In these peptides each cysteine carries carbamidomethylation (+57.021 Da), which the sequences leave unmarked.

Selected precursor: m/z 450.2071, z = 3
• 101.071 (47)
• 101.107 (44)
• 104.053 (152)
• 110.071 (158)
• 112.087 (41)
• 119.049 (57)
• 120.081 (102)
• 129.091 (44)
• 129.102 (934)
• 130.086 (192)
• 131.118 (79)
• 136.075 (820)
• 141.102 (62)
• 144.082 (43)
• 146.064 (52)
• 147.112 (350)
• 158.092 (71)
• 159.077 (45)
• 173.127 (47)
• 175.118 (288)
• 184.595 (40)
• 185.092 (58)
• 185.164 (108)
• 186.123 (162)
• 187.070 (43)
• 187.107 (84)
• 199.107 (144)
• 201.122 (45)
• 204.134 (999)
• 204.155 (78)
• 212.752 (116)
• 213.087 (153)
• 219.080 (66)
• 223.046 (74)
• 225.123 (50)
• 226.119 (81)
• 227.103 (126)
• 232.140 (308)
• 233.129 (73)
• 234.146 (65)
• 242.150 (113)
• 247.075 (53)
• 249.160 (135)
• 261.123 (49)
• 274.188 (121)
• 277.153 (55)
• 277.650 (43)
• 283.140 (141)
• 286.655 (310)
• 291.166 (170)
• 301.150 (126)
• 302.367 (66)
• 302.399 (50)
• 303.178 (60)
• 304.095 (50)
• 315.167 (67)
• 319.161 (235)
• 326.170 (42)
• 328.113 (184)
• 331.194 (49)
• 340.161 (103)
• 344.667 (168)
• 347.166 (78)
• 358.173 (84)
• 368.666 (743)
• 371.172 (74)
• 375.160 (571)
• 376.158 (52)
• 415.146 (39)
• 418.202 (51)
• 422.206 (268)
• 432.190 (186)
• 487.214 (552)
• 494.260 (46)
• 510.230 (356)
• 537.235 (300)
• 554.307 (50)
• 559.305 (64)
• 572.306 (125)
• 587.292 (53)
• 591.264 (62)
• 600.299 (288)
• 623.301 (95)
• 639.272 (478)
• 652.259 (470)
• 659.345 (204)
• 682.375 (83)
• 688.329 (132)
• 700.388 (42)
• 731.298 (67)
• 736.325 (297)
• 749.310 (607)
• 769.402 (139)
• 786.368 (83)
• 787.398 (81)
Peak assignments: y1-H2O = 129.10; y7 = 749.31; y7(2+) = 375.16; b5 = 487.21; y6 = 652.26; y1 = 147.11; y5 = 537.24; b6 = 600.30; y4 = 422.21; y1-NH3 = 130.09; int. PDD = 328.11; y3 = 291.17; immonium M = 104.05; b3-H2O = 283.14; b3 = 301.15; a6 = 572.31; b4-H2O = 340.16; b4 = 358.17; int. KGE = 315.17; y7-H2O = 731.30; y2 = 234.15; int. DMG = 304.10; immonium K = 101.11; int. IPD = 326.17
Match: GDKGEIPDDMGSK
Conf.: 99%
Mods: none
Formula: C54H89N15O23S
Monoisotopic mass: 1347.5976 Da
Intensity explained: 38%
Bonds covered: 10 of 12
Neutral mass: 1347.599 Da

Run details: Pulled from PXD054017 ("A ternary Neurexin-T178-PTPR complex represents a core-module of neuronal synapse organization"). The study covers Mus musculus and Rattus norvegicus. The sample: material: brain membrane fraction; treatment: none (input membranes); method: Q Exactive HF-X, HCD top25. Peptides were generated by digestion with trypsin. Peptides were fragmented with HCD.